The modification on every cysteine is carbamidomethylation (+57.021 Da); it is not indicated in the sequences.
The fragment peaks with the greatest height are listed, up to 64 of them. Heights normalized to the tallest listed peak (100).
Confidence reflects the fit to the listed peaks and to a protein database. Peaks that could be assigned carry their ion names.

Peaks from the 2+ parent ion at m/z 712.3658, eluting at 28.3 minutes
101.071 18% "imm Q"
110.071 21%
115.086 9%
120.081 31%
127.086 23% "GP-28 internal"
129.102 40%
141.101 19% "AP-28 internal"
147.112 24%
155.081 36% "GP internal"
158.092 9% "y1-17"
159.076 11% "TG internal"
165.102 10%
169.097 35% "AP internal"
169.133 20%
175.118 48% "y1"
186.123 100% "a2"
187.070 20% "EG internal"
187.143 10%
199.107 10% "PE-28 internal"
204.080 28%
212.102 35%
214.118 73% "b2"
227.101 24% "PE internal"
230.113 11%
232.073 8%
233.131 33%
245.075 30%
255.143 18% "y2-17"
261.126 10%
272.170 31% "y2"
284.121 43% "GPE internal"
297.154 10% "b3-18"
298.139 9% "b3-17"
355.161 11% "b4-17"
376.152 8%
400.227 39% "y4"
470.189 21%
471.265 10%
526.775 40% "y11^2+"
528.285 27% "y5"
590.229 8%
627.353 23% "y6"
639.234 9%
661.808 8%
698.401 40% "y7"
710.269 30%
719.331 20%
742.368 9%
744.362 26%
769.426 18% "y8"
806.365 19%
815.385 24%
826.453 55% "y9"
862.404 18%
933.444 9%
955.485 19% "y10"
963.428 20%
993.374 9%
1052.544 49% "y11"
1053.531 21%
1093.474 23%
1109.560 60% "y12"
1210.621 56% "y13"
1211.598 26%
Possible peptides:
  NVTGPEGAAVQGAPR: 99%
Calculated monoisotopic mass: 1422.7215 Da; Precursor mass error: -3.2 ppm; Matched intensity: 60%; Source protein: CSD domain-containing protein (PANT1444_LOCUS17702, A0A7S0HXI1); Residues: 103-117; Precursor neutral mass: 1422.717 Da; Termini: one end was not made by the enzyme; Residues whose order the peaks leave open: N1-V2, G12-A13

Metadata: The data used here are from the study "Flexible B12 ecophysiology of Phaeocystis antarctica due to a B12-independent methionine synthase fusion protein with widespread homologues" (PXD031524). Organism(s): Phaeocystis antarctica. Digestion of the proteins employed trypsin. Spectra from Q Exactive.